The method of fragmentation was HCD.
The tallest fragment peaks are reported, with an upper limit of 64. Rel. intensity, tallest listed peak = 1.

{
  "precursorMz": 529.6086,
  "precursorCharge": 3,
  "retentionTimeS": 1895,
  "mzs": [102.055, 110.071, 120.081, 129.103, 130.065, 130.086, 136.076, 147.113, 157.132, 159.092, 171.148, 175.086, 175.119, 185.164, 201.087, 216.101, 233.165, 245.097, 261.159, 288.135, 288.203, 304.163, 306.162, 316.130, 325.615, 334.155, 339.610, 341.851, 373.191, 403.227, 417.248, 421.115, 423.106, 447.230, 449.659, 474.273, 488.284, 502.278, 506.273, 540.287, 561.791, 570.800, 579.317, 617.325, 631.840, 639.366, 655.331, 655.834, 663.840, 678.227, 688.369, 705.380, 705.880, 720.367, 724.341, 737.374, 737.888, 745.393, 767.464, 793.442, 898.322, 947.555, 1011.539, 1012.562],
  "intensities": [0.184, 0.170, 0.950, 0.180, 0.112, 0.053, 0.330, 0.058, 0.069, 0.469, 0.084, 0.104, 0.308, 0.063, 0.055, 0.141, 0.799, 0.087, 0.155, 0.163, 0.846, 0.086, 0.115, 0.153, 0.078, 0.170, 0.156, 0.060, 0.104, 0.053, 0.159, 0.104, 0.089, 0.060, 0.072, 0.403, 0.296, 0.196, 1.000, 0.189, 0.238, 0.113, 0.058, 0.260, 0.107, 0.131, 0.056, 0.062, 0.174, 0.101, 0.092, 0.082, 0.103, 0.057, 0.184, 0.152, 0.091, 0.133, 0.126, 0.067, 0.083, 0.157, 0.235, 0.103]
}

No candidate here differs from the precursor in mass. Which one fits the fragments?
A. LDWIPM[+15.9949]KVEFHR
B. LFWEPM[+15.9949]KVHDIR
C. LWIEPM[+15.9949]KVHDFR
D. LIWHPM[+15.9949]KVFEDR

Answer: B
Counting the matched b and y ions gives 2 for A, 12 for B, 2 for C and 2 for D.

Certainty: confident
Fragment assignments:
175.119,y1
288.203,y2
403.227,y3
540.287,y4
639.366,y5
767.464,y6
1011.539,y8
506.273,y8²⁺
570.800,y9²⁺
663.840,y10²⁺
737.374,y11²⁺
261.159,b2
474.273,y8-CH4SO²⁺
561.791,y9-H2O²⁺
631.840,y10-CH4SO²⁺
655.331,b5-H2O
233.165,a2
245.097,int. PM[+15.9949]
288.135,int. WE-CO
306.162,int. FW-CO
316.130,int. WE
334.155,int. FW
373.191,int. PM[+15.9949]K
724.341,int. PM[+15.9949]KVHD
102.055,imm. E
110.071,imm. H
120.081,imm. F
159.092,imm. W